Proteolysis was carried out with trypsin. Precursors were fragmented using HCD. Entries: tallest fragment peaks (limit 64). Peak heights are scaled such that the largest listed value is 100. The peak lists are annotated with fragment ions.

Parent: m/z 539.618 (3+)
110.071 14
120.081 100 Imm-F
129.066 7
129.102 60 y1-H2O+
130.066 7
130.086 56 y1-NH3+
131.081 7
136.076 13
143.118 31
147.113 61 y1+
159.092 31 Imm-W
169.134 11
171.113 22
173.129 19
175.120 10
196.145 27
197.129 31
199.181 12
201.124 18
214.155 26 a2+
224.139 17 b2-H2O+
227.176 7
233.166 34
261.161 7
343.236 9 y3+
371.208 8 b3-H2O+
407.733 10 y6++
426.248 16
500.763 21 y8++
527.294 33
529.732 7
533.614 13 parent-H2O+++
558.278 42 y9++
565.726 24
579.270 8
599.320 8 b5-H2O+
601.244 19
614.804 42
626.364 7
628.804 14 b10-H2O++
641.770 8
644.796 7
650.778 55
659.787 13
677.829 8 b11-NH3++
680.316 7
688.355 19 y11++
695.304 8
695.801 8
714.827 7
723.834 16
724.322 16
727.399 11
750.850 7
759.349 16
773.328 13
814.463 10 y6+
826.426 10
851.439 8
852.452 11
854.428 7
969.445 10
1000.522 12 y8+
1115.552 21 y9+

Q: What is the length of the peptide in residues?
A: It has 13 residues.

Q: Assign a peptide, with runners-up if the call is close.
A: QLFIDGEWREPVK
Match confidence: firm, 99%

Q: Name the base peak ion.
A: m/z 120.081, ion Imm-F, the immonium ion of phenylalanine.

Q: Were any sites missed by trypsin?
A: Uncut after R9; total 1.

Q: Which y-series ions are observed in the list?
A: y1, y3, y6, y8, y9 and y11.

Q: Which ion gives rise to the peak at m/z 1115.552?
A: m/z 1115.552 is assigned as y9+, that is, the last 9 residues (DGEWREPVK), charge 1+.